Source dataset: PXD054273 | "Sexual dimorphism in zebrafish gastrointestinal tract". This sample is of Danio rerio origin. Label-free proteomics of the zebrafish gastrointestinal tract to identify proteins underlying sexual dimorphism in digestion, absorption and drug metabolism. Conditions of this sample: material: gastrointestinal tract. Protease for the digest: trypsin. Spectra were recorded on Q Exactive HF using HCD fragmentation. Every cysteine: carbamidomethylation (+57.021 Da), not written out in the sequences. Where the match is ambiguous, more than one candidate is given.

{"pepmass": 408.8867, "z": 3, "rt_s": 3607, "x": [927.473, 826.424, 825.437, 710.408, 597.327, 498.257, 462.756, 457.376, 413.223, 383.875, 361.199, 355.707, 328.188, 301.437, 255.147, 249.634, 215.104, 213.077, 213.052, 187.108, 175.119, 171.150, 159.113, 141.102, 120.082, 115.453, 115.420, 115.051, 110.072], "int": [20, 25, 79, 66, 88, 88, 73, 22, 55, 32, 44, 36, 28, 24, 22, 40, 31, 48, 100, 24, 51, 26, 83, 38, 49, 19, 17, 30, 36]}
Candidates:
  GGSVVDLVHWR: secure, 99%
Calculated mass: 1223.6411 Da
Matched intensity: 66%
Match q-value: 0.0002
Protein: Reticulon (rtn1a, F1Q8T8)
Location: 2-12
Protein's organism: Danio rerio
Residues the ladder does not order: S3-V4
Assigned peaks: 110.072 is Imm-H, 115.051 is b2, 159.113 is SV-CO internal, 175.119 is y1, 187.108 is SV internal, 215.104 is VD internal, 249.634 is y3²⁺, 328.188 is VDL internal, 355.707 is y5²⁺, 361.199 is y2, 413.223 is y6²⁺, 462.756 is y7²⁺, 498.257 is y3, 597.327 is y4, 710.408 is y5, 825.437 is y6